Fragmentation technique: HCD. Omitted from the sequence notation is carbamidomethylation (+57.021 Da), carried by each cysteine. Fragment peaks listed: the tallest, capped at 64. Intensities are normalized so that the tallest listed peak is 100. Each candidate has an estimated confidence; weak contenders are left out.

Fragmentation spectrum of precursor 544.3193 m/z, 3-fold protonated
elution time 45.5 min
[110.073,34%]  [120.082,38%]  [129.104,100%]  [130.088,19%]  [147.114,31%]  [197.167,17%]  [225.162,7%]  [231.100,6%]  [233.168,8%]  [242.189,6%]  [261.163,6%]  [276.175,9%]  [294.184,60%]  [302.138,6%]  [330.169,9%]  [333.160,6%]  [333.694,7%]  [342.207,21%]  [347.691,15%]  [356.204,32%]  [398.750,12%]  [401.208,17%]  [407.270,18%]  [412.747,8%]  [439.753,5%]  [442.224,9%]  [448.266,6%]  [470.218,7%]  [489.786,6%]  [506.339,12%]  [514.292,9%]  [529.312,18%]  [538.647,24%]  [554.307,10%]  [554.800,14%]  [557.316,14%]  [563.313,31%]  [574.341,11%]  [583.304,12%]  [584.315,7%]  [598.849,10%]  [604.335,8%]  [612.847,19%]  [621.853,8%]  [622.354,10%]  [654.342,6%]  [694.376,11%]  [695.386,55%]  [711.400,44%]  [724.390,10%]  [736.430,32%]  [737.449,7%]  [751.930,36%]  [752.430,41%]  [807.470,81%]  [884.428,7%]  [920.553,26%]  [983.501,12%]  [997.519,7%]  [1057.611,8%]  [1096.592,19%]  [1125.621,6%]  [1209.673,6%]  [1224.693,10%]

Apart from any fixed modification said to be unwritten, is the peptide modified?
No modification to report.

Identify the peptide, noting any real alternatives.
KLFGQHLATEVIFK
Reliability: 99%

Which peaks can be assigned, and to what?
y1 at 147.114, y2 at 294.184, y3 at 407.270, y4 at 506.339, y6 at 736.430, y7 at 807.470, y8 at 920.553, y9 at 1057.611, y9++ at 529.312, y11++ at 621.853, y12++ at 695.386, y13++ at 751.930, b2 at 242.189, b5 at 574.341, b6 at 711.400, b6++ at 356.204, b7++ at 412.747, b8++ at 448.266, b10 at 1125.621, b10++ at 563.313, b11 at 1224.693, b11++ at 612.847, y1-H2O at 129.104, y1-NH3 at 130.088, y2-H2O at 276.175, b2-NH3 at 225.162, b5-NH3 at 557.316, b6-NH3 at 694.376, b6-NH3++ at 347.691, b8-NH3++ at 439.753, b9-H2O++ at 489.786, b10-H2O++ at 554.307, b10-NH3++ at 554.800, b11-NH3++ at 604.335, p-NH3+++ at 538.647, internal TE at 231.100, internal LF-CO at 233.168, internal LF at 261.163, internal ATE at 302.138, internal TEV at 330.169, internal FGQ at 333.160, internal EVI at 342.207, internal ATEV at 401.208, internal FGQH at 470.218, imm(H) at 110.073, imm(F) at 120.082, y11++ isotope at 622.354, y13++ isotope at 752.430